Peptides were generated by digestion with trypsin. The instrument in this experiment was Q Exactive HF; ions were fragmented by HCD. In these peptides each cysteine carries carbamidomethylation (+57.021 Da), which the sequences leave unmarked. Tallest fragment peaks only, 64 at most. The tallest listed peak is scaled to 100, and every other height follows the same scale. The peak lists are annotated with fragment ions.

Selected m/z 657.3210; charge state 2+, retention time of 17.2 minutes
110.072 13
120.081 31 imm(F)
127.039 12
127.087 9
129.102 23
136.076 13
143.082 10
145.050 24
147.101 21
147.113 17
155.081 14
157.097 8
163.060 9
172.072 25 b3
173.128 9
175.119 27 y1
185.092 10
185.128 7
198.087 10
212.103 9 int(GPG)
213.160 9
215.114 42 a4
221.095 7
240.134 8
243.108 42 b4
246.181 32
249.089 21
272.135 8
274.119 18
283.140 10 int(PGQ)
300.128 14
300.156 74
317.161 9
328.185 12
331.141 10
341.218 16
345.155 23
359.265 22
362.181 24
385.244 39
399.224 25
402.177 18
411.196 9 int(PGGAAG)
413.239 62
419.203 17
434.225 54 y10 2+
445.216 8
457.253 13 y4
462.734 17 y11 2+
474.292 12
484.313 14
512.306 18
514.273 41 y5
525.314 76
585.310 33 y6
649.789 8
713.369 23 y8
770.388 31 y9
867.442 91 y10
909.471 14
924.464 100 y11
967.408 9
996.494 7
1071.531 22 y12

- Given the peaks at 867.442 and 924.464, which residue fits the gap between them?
  A difference of 57.022 is observed; it matches glycine (G), residue mass 57.021.

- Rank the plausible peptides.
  {"GGGAFGPGGAAGPGQR": 0.99}

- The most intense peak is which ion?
  What appears at m/z 924.464 is y11, namely the last 11 residues (GPGGAAGPGQR), charge 1+.

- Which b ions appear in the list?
  b3 and b4.

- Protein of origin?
  Uncharacterized protein (CHLRE_12g497000v5, A0A2K3D3I5), residues 755 to 770.

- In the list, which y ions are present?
  y1, y4, y5, y6, y8, y9, y10, y11 and y12.